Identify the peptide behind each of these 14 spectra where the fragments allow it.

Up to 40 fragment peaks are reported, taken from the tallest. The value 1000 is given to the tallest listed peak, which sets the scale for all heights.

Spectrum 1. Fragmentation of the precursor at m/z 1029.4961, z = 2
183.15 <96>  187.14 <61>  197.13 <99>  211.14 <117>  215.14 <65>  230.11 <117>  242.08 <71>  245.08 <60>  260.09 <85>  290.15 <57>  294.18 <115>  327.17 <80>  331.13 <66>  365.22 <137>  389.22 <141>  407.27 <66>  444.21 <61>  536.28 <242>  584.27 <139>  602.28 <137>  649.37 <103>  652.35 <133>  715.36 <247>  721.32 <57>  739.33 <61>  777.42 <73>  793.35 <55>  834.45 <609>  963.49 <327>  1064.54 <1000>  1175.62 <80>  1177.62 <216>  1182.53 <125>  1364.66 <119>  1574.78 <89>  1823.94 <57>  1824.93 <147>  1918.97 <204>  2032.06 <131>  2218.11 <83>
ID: no peptide assigned
Measured neutral mass: 2056.978 Da

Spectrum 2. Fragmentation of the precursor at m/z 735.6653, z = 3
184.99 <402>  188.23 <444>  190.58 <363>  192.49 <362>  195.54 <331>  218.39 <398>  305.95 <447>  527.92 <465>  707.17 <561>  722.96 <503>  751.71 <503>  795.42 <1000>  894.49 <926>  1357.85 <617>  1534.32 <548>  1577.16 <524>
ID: (+42.01)-MQQDDDFQNFVATLESFK
Match probability: 0.60
Measured neutral mass: 2203.974 Da
What each peak is: y7 at 795.42; y8 at 894.49

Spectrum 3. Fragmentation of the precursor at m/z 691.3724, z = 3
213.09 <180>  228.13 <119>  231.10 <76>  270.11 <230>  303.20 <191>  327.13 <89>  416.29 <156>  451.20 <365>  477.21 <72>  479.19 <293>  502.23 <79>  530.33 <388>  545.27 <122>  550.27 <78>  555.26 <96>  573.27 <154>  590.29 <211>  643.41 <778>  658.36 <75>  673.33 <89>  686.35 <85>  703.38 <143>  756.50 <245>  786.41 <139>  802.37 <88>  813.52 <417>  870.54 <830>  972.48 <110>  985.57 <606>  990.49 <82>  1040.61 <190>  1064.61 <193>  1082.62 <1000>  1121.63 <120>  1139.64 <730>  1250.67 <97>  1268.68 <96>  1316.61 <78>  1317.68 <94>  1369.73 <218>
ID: unidentified
Measured neutral mass: 2071.095 Da

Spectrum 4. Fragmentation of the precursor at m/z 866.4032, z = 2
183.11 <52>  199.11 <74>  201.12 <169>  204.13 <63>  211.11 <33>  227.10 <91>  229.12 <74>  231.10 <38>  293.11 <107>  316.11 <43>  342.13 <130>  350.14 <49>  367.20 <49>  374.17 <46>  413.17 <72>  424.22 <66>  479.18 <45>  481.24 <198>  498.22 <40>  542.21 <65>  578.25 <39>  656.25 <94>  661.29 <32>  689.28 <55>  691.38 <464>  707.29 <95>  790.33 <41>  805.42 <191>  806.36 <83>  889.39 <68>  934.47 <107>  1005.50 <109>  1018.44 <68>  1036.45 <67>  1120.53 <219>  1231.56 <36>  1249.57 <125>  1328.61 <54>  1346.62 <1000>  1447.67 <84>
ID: no peptide assigned
Measured neutral mass: 1730.792 Da

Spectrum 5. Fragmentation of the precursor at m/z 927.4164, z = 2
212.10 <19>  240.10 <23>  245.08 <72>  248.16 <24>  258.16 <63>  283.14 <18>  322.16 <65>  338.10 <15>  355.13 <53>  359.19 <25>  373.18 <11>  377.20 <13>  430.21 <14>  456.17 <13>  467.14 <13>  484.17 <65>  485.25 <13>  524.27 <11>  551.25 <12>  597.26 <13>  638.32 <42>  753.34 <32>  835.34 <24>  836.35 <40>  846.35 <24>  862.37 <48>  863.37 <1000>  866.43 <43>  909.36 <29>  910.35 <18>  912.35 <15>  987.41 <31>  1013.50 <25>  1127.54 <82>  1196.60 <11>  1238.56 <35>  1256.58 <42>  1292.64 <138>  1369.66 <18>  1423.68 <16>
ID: no peptide assigned
Measured neutral mass: 1852.818 Da

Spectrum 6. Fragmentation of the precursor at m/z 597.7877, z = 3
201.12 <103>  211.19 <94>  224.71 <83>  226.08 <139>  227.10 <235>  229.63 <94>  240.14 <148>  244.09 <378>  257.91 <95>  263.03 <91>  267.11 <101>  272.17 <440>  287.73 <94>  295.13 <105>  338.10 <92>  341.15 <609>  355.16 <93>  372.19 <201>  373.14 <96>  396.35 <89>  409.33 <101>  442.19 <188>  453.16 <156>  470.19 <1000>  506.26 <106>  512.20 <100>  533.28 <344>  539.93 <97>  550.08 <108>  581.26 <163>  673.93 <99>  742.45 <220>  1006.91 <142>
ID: no confident match
Measured neutral mass: 1790.341 Da

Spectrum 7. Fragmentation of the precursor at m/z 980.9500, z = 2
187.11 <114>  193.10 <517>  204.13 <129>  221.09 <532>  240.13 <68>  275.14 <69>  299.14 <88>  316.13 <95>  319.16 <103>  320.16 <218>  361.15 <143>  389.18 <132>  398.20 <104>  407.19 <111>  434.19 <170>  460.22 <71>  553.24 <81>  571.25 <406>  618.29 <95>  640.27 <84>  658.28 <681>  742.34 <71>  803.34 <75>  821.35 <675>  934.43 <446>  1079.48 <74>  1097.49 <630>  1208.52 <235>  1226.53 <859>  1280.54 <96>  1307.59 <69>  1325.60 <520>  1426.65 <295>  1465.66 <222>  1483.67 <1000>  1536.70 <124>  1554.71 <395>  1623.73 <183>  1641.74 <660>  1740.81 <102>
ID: no confident match
Measured neutral mass: 1959.885 Da

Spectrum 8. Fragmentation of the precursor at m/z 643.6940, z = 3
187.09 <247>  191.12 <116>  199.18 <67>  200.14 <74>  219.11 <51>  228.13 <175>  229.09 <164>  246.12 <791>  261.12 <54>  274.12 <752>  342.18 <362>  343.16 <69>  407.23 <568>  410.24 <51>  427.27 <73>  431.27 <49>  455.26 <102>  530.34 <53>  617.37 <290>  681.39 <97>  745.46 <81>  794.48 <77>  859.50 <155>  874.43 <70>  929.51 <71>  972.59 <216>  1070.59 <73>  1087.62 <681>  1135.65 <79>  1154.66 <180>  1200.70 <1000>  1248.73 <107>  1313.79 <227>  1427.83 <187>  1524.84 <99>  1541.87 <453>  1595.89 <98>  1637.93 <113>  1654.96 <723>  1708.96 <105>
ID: no reliable match
Measured neutral mass: 1928.060 Da

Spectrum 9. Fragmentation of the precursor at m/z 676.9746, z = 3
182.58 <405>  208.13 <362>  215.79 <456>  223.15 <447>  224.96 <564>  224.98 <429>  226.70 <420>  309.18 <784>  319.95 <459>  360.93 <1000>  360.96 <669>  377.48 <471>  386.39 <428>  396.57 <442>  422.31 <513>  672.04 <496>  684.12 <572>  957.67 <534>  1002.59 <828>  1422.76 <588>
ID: no peptide assigned
Measured neutral mass: 2027.902 Da

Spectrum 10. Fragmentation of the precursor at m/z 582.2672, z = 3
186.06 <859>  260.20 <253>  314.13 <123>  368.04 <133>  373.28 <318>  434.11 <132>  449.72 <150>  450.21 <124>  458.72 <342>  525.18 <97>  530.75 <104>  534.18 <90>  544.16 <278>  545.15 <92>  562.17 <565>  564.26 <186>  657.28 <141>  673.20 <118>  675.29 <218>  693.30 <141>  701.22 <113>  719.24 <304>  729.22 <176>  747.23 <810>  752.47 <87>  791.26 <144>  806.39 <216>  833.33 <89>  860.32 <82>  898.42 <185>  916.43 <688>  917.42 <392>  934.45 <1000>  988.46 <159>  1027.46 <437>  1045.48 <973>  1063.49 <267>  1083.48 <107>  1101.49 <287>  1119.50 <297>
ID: no confident match
Measured neutral mass: 1743.780 Da

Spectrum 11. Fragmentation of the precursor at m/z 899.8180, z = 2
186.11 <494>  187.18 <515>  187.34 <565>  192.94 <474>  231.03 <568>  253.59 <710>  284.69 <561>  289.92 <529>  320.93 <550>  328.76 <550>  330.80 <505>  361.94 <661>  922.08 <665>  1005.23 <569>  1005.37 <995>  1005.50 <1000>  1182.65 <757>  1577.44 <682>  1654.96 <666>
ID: unassigned
Measured neutral mass: 1797.621 Da

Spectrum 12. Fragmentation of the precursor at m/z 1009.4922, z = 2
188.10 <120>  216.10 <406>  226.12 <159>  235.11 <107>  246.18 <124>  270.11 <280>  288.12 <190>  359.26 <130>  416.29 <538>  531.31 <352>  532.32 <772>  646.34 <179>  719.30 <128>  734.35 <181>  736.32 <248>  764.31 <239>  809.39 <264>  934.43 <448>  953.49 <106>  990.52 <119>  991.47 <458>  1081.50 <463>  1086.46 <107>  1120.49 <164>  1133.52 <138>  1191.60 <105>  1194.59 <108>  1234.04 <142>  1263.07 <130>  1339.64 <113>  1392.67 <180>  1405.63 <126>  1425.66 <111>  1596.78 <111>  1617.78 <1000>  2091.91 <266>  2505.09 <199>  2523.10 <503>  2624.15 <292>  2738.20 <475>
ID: GTEIPQNSSNLETDPFIR
Match probability: 0.90
Elemental formula: C86H136N24O32 | Bond coverage: 6 of 17 | Source protein: Negative regulator of sporulation PMD1 (PMD1, P32634) | Measured neutral mass: 2016.970 Da | Residues the ladder does not order: G1-E3, P5-Q6, N7-S8, S9-N10, L11-D14, P15-R18
What each peak is: b3-H2O at 270.11; b3 at 288.12; y4 at 532.32; y14 2+ at 809.39; y8 at 990.52; y10 at 1191.60; y12 at 1392.67; y14 at 1617.78

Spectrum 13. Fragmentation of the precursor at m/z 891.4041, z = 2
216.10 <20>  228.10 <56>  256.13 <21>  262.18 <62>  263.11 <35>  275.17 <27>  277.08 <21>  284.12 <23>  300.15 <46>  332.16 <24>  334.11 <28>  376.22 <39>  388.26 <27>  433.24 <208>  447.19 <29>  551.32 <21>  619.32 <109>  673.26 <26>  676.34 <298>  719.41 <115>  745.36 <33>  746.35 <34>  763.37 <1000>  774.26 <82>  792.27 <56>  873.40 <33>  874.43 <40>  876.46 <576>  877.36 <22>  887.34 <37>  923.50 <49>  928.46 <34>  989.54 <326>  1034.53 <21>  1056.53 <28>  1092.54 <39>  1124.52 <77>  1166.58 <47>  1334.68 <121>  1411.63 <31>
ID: unidentified
Measured neutral mass: 1780.794 Da

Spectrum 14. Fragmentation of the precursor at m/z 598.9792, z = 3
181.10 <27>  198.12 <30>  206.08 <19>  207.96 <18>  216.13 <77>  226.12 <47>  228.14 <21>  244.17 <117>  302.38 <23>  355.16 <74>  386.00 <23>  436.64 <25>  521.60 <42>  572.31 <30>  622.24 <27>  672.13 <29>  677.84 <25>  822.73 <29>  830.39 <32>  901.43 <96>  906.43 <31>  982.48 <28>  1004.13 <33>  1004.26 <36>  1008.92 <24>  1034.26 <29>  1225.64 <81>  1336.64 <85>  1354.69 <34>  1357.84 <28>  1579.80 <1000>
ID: VLNNIDNKNYREFR
Match probability: 0.35
Measured neutral mass: 1793.916 Da
What each peak is: y3 2+ at 226.12; y10 2+ at 677.84; y10 at 1354.69

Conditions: The sample material stems from Saccharomyces cerevisiae. Digestion enzyme: trypsin. MS/MS acquired on Orbitrap Fusion Lumos. Note that fragments of known charge are reported as if singly charged.